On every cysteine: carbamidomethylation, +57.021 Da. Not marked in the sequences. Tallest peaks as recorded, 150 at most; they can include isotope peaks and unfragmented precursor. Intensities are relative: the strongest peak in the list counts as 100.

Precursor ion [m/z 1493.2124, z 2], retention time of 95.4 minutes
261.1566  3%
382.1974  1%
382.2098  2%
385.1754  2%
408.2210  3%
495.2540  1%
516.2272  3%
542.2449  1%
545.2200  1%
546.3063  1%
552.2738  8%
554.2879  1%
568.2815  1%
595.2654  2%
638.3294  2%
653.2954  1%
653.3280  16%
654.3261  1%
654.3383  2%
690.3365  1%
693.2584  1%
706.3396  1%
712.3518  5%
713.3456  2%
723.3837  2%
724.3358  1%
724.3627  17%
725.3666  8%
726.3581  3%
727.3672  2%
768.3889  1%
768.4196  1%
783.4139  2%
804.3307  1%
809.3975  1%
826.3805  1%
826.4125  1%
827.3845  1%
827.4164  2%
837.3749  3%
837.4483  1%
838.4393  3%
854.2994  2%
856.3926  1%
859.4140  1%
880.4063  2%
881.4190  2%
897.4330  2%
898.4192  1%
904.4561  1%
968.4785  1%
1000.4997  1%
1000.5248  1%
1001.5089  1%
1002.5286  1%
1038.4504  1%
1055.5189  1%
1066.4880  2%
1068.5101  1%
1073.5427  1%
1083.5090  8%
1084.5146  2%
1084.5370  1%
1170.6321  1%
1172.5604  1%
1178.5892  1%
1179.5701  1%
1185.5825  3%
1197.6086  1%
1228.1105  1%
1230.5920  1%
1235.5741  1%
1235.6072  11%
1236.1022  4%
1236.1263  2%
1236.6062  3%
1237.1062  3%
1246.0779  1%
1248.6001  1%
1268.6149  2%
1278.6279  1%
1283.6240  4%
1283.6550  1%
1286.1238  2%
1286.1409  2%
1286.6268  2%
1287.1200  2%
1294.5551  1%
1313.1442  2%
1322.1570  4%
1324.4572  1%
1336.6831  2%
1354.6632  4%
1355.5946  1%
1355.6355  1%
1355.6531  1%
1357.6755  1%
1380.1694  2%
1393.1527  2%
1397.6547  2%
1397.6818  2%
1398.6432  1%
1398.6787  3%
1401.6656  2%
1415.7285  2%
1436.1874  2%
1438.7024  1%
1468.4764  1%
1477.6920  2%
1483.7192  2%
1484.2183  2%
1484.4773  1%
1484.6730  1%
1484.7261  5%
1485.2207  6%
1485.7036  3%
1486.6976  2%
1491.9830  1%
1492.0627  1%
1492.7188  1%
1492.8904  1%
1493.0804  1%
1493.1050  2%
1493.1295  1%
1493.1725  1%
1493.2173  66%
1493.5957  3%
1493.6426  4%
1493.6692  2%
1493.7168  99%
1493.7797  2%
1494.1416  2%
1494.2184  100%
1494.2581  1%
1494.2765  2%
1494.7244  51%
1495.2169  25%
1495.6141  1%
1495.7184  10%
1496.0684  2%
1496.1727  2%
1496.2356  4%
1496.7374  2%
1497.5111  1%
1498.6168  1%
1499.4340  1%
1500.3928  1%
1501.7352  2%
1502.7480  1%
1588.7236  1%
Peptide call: DIDATPVNAWSLAFSPDGQYIATGSFGGK 98%
Elemental formula: C135H197N33O44 | Precursor mass error: -3.0 ppm | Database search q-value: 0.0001 | Residues the ladder does not order: D1-A4, P6-V7, S11-L12, P16-D17, G18-Q19, G27-K29
Annotated peaks:
261.1566,y3
382.2098,int. PVNA
408.2210,y4
495.2540,y5
516.2272,b5
552.2738,y6
595.2654,b6-H2O
653.3280,y7
654.3261,y7 isotope
690.3365,y14-H2O++
706.3396,y8-H2O
712.3518,b7
724.3627,y8
725.3666,y8 isotope
826.3805,b8
837.4483,y9
880.4063,b9-NH3
897.4330,b9
1000.5248,y10
1055.5189,a10
1066.4880,b10-NH3
1083.5090,b10
1084.5146,b10 isotope
1178.5892,y23-NH3++
1185.5825,y12
1235.6072,y24++
1236.1022,y24++ isotope
1236.6062,y24++ 2nd isotope
1237.1062,y24++ 3rd isotope
1283.6240,b12
1286.1238,y25++
1286.6268,y25++ isotope
1287.1200,y25++ 2nd isotope
1313.1442,y26-NH3++
1354.6632,b13
1397.6818,y14
1398.6787,y14 isotope
1483.7192,b14-H2O
1484.7261,y15
1493.2173,parent++
1501.7352,b14
1502.7480,b14 isotope

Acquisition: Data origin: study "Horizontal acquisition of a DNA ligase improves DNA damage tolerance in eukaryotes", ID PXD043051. Source organism: Adineta vaga. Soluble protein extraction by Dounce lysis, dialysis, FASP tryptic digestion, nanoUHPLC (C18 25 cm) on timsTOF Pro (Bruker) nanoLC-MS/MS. Experimental condition: material: whole animal soluble protein extract. The sample was digested using trypsin. The instrument was timsTOF Pro.